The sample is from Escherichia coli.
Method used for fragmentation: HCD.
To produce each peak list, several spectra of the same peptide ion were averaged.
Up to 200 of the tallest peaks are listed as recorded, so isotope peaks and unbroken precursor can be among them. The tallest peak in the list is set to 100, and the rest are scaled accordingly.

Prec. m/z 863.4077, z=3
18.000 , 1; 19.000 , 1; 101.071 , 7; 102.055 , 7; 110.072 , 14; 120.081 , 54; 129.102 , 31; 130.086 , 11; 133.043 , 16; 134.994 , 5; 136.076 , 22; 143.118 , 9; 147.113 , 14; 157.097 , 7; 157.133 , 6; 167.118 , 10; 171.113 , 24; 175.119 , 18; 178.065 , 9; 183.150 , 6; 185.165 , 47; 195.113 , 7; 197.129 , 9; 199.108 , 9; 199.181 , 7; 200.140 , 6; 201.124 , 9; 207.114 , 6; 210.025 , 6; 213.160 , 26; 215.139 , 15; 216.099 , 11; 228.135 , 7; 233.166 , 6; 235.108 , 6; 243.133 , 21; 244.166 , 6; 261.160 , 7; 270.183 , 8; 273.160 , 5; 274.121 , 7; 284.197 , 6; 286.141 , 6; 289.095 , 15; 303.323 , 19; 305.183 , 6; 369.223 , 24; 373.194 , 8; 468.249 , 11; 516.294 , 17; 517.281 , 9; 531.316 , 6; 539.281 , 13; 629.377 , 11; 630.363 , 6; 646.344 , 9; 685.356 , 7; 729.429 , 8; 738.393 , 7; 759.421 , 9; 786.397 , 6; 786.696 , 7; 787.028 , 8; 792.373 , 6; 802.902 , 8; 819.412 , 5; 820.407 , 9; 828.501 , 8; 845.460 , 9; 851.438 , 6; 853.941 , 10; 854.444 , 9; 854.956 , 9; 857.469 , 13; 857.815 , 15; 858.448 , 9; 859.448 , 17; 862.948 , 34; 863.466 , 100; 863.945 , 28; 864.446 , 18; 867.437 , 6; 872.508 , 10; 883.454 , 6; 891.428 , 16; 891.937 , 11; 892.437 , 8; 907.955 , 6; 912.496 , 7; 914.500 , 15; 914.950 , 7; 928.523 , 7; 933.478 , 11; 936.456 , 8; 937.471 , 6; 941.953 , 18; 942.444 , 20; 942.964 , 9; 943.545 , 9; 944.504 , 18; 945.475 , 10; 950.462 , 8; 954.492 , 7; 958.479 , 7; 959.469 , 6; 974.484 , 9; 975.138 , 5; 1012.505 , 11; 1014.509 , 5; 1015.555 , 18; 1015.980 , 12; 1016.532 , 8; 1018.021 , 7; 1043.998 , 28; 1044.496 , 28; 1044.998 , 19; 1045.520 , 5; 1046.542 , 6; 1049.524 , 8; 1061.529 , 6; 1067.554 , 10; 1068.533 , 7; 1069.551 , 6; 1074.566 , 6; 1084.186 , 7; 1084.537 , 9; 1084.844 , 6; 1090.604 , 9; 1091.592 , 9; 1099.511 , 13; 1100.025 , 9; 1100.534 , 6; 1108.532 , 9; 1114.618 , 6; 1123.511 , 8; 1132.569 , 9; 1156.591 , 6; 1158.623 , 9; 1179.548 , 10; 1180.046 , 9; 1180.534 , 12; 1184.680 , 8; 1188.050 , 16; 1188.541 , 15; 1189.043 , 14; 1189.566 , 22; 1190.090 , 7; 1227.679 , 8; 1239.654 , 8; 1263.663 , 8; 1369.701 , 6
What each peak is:
120.081 Imm-F
185.165 a2
129.102 y1-H2O
213.160 b2
136.076 Imm-Y
942.444 y18++ isotope
941.953 y18++
133.043 Imm-C(cam)
891.428 y17++
147.113 y1
110.072 Imm-H
539.281 y5
1099.511 y21-H2O++
1180.534 y22-H2O++ 2nd isotope
1015.980 y19++
468.249 y4
891.937 y17++ isotope
130.086 y1-NH3
1067.554 y10
1179.548 y22-H2O++
1180.046 y22-H2O++ isotope
1108.532 y21++
1100.025 y21-H2O++ isotope
1049.524 y10-H2O
373.194 b3
892.437 y17++ 2nd isotope
102.055 Imm-E
101.071 Imm-Q
305.183 y3
1100.534 y21-H2O++ 2nd isotope
819.412 y15++
Candidate: VIC(+57.02)QGF(+0.98)TGSQGTFHSEQAIAYGTK (prob. 90%)
Modifications: carbamidomethylation on C3 and deamidation on F6; Monoisotopic mass: 2587.2013 Da; Backbone bonds with an ion: 11 of 23; Taxon: Escherichia coli